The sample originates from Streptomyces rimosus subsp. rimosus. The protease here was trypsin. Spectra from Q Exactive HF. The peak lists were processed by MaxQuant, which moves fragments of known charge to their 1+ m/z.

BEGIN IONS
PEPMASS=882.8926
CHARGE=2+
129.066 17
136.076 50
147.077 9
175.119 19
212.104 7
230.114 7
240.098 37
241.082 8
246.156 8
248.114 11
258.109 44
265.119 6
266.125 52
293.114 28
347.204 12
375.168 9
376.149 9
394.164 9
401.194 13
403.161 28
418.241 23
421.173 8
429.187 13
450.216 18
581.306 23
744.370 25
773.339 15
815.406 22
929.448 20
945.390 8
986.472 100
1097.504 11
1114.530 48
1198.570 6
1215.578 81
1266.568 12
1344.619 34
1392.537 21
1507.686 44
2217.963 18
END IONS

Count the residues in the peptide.
Length: 15 residues.

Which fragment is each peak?
136.076 imm. Y
175.119 y1
230.114 a2
240.098 b2-H2O
241.082 b2-NH3
246.156 y2
258.109 b2
265.119 int. YE-CO
293.114 int. YE
347.204 y3
376.149 int. YET-H2O
394.164 int. YET
403.161 b3-H2O
418.241 y4
421.173 b3
581.306 y5
744.370 y6
815.406 y7
929.448 y8
986.472 y9
1097.504 y10-NH3
1114.530 y10
1215.578 y11
1344.619 y12
1507.686 y13

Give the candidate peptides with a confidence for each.
* EQYETQGNAYYATAR, probability 99%

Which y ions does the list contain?
y1, y2, y3, y4, y5, y6, y7, y8, y9, y10, y11, y12 and y13.